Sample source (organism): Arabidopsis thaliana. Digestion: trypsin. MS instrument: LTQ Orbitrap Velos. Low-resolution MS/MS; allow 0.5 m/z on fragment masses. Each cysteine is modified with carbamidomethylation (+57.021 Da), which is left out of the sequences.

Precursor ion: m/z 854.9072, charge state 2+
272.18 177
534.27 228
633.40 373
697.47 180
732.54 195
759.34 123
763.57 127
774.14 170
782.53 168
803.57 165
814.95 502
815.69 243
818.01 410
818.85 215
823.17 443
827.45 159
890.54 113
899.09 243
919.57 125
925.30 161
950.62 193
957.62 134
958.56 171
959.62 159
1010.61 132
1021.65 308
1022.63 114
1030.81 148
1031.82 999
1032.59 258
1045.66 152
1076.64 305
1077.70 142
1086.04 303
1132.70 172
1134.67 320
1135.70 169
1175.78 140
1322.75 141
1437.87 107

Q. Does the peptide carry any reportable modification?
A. Yes, list oxidation on M8 and oxidation on M12.

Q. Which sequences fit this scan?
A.
1) DCSLVLAM(ox)AVVM(ox)DPR, 99%

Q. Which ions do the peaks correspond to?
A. {"272.18": "y2", "534.27": "y4", "633.40": "y5", "732.54": "y6", "759.34": "b7", "803.57": "y7", "950.62": "y8", "1021.65": "y9", "1022.63": "y9 isotope", "1076.64": "b10", "1077.70": "b10 isotope", "1134.67": "y10", "1135.70": "y10 isotope", "1175.78": "b11", "1322.75": "b12", "1437.87": "b13"}